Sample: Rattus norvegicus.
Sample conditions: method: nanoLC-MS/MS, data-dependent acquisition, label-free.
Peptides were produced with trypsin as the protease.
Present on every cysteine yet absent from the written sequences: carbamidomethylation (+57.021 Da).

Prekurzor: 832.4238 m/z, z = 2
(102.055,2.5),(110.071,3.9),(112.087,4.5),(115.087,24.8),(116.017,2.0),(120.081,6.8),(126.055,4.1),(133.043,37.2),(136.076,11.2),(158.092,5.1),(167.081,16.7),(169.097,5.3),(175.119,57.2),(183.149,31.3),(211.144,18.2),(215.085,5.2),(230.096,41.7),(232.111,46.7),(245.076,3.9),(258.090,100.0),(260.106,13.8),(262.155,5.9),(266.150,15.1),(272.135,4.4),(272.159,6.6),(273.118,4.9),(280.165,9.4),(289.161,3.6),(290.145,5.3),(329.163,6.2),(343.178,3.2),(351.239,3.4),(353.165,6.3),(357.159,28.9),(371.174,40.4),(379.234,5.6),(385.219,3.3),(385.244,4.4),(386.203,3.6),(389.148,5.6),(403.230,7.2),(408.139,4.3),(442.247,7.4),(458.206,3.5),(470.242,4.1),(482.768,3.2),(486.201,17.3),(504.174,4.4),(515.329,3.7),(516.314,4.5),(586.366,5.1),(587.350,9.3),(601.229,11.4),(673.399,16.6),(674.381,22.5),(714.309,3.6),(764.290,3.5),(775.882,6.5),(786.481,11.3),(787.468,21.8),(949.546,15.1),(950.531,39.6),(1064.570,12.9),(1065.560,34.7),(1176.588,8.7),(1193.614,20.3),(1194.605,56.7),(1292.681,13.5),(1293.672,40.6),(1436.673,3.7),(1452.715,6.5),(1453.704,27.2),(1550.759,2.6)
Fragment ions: 175.119: y1 +R, 290.145: y2 +N[+0.9840], 403.230: y3 +L, 516.314: y4 +I, 587.350: y5 +A, 674.381: y6 +S, 787.468: y7 +L, 950.531: y8 +Y, 1065.560: y9 +D, 1194.605: y10 +E, 1293.672: y11 +V, 1453.704: y12 +C, 1550.759: y13 +P, 775.882: y13 2+, 211.144: b2 +LP, 371.174: b3 +C, 470.242: b4 +V, 714.309: b6 +ED, 158.092: y1-NH3, 272.135: y2-H2O, 273.118: y2-NH3, 385.219: y3-H2O, 386.203: y3-NH3, 1176.588: y10-H2O, 1436.673: y12-NH3, 353.165: b3-H2O, 183.149: a2, 343.178: a3, 442.247: a4, 230.096: int(PC-CO), 232.111: int(CV-CO), 245.076: int(ED), 258.090: int(PC), 260.106: int(CV), 272.159: int(LSA), 357.159: int(PCV), 385.244: int(LSAI), 389.148: int(CVE), 408.139: int(EDY), 486.201: int(PCVE), 504.174: int(CVED), 601.229: int(PCVED), 764.290: int(PCVEDY), 102.055: E immonium, 112.087: R-NH3 immonium, 133.043: C(cam) immonium, 136.076: Y immonium
Candidate: LPCVEDYLSAILN[+0.9840]R
Estimated confidence: 99%
Modified residues: deamidation on N13; Elemental formula: C73H118N18O24S; Mass error: +2.6 ppm; Explained intensity: 78%; Bond coverage: 13 of 13; Source protein: Albumin (Alb, P02770); Position in protein: 470-483; Neutral mass: 1662.833 Da; Order not shown by the fragments: none